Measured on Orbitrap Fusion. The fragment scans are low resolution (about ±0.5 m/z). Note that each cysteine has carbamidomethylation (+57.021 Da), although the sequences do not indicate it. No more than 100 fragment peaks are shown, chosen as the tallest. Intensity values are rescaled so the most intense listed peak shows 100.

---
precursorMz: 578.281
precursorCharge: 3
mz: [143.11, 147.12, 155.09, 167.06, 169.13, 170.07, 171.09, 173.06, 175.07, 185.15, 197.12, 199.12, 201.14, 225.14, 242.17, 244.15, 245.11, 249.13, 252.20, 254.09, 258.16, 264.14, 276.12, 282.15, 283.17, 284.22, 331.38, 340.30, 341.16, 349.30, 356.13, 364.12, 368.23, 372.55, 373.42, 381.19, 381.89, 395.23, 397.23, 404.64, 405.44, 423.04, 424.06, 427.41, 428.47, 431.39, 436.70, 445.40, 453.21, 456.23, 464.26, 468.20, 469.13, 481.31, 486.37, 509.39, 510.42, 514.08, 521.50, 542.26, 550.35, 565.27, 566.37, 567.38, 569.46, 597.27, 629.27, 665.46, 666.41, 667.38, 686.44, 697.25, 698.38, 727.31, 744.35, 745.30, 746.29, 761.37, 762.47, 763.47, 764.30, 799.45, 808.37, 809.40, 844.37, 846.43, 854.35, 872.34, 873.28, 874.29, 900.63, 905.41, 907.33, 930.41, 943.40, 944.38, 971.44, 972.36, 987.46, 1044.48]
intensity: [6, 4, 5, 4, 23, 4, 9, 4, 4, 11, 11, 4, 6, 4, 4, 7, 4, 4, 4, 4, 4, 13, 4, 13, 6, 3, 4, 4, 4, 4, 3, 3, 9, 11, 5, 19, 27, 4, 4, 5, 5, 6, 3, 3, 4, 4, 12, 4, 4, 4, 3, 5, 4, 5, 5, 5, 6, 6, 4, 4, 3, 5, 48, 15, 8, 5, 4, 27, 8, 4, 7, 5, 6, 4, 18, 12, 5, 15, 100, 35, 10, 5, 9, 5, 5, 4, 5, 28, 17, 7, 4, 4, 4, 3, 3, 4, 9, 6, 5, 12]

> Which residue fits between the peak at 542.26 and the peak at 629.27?
The residue mass of serine (S) is 87.03, which matches the gap of 87.01.

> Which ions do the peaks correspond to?
y1 185.15 | y2 282.15 | y3 395.23 | y4 509.39 | y5 566.37 | y6 665.46 | y7 762.47 | y7 2+ 381.89 | b2 276.12 | b4 542.26 | b5 629.27 | b6 744.35 | b7 872.34 | b7 2+ 436.70 | b8 971.44 | y2-H2O 264.14 | b2-H2O 258.16 | b6-NH3 727.31 | y5 M+1 567.38 | y6 M+1 666.41 | y7 M+1 763.47 | b7 M+1 873.28 | b8 M+1 972.36

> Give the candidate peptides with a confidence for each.
M[+15.9949]QEHSDQVPVGNIPR[+10.0083] - 0.99